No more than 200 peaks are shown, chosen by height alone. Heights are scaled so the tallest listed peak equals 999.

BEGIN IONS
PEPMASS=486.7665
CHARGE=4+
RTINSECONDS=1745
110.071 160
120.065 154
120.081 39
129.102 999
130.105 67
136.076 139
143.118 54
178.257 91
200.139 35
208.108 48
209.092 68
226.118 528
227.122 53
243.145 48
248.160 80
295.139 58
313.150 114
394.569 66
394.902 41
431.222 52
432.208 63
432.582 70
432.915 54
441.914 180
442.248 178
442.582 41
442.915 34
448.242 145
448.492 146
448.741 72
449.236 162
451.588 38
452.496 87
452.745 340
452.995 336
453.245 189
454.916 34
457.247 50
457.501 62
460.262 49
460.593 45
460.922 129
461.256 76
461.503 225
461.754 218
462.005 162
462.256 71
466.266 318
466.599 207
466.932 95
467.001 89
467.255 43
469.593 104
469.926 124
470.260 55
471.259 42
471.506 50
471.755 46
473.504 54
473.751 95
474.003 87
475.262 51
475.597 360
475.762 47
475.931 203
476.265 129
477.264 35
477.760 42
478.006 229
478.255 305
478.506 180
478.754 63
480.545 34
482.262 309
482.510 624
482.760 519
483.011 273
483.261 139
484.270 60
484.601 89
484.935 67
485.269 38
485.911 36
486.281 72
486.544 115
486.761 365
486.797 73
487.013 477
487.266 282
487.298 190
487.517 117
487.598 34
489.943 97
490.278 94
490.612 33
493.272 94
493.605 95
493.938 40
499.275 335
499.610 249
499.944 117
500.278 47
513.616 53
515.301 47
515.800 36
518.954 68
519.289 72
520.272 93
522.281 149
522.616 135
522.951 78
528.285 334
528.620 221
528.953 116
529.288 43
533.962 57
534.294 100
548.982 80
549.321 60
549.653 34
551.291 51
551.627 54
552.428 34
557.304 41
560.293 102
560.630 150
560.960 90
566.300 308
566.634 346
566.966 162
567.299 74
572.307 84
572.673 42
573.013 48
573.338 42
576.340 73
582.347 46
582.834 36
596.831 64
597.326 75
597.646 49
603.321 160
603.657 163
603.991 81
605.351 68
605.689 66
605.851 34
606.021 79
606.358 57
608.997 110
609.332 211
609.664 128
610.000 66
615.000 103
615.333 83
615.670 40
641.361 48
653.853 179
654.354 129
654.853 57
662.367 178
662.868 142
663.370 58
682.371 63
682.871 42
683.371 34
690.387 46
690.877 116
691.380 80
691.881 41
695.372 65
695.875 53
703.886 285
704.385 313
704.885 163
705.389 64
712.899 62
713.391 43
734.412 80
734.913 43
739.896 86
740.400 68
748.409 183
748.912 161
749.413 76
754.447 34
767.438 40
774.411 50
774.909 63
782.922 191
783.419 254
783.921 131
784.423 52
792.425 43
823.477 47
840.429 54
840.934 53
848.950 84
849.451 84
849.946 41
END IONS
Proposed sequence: LTYRRRLSYNTASNKT [99%]
Formula: C83H138N28O26 | Monoisotopic mass: 1943.0337 Da | Mass error: +1.6 ppm | Source protein: Large ribosomal subunit protein eL34 (RPL34, P49207) | Position in protein: 5-20 | Precursor neutral mass: 1943.037 Da | Residues the ladder does not order: L1-Y9
Peaks accounted for: 120.065 = y1, 136.076 = imm. Y, 248.160 = y2, 431.222 = y4-H2O, 432.208 = y4-NH3, 441.914 = b10³⁺, 442.248 = b10³⁺+i, 442.582 = b10³⁺+2i, 442.915 = b10³⁺+3i, 449.236 = y4, 475.597 = b11³⁺, 475.931 = b11³⁺+i, 476.265 = b11³⁺+2i, 482.262 = precursor-H2O⁴⁺, 482.510 = precursor-NH3⁴⁺, 482.760 = precursor-NH3⁴⁺+i, 483.011 = precursor-NH3⁴⁺+2i, 483.261 = precursor-NH3⁴⁺+3i, 499.275 = b12³⁺, 499.610 = b12³⁺+i, 499.944 = b12³⁺+2i, 500.278 = b12³⁺+3i, 515.301 = b8-NH3²⁺, 515.800 = b8-NH3²⁺+i, 520.272 = y5, 528.285 = b13³⁺, 528.620 = b13³⁺+i, 528.953 = b13³⁺+2i, 529.288 = b13³⁺+3i, 566.300 = b14³⁺, 566.634 = b14³⁺+i, 566.966 = b14³⁺+2i, 567.299 = b14³⁺+3i, 596.831 = b9-NH3²⁺, 605.351 = b9²⁺, 605.851 = b9²⁺+i, 608.997 = b15³⁺, 609.332 = b15³⁺+i, 609.664 = b15³⁺+2i, 610.000 = b15³⁺+3i, 653.853 = b10-NH3²⁺, 654.354 = b10-NH3²⁺+i, 654.853 = b10-NH3²⁺+2i, 662.367 = b10²⁺, 662.868 = b10²⁺+i, 663.370 = b10²⁺+2i, 703.886 = b11-H2O²⁺, 704.385 = b11-H2O²⁺+i, 704.885 = b11-H2O²⁺+2i, 705.389 = b11-H2O²⁺+3i, 739.896 = b12-NH3²⁺, 740.400 = b12-NH3²⁺+i, 748.409 = b12²⁺, 748.912 = b12²⁺+i, 749.413 = b12²⁺+2i, 782.922 = b13-H2O²⁺, 783.419 = b13-NH3²⁺, 783.921 = b13-NH3²⁺+i, 784.423 = b13-NH3²⁺+2i, 840.429 = b14-NH3²⁺, 840.934 = b14-NH3²⁺+i, 848.950 = b14²⁺, 849.451 = b14²⁺+i, 849.946 = b14²⁺+2i

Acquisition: Organism(s): Homo sapiens. Sample details: material: brain tumor tissue; clinical group: medulloblastoma; extract: HLA class II immunoprecipitation (Tü39 and L243). A protease was not used on the sample before the peptides were measured. Fragment spectra were generated by HCD and measured on Orbitrap Fusion Lumos.